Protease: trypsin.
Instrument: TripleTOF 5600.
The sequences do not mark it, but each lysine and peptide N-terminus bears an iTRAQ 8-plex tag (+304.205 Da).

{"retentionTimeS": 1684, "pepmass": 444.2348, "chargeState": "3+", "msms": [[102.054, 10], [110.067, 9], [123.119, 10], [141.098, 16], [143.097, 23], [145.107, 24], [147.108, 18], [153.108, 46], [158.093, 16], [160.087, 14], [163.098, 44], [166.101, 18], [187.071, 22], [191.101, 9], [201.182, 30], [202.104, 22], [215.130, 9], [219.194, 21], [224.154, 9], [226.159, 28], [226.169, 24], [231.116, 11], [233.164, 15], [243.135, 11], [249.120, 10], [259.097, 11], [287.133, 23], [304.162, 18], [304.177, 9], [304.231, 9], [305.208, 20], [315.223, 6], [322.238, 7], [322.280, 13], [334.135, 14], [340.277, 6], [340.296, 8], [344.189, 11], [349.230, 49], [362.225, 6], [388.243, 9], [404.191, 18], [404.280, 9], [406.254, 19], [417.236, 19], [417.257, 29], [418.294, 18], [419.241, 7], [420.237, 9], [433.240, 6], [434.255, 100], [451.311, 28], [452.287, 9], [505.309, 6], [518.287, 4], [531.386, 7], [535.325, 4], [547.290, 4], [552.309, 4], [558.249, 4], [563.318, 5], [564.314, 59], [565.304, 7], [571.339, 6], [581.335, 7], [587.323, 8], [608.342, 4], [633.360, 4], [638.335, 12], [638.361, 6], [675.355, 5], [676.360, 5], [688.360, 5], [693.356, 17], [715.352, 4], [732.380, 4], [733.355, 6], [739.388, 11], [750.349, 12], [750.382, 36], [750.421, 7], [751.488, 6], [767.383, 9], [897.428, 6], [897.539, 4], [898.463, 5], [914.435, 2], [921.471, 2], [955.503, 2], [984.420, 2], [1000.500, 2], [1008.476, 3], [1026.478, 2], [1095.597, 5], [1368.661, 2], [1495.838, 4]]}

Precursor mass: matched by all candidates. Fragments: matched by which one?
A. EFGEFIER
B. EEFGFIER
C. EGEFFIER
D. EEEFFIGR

Which one? A, EFGEFIER. Series b and y, matched ions: 8 for A, 4 for B, 4 for C and 1 for D.

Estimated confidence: firm
Peak annotations:
m/z 304.16: y2
m/z 564.31: y4
m/z 693.36: y5
m/z 750.38: y6
m/z 434.26: b1
m/z 581.34: b2
m/z 638.34: b3
m/z 767.38: b4
m/z 158.09: y1-NH3
m/z 287.13: y2-NH3
m/z 547.29: y4-NH3
m/z 675.36: y5-H2O
m/z 732.38: y6-H2O
m/z 733.36: y6-NH3
m/z 563.32: b2-H2O
m/z 406.25: a1
m/z 739.39: a4
m/z 102.05: Imm-E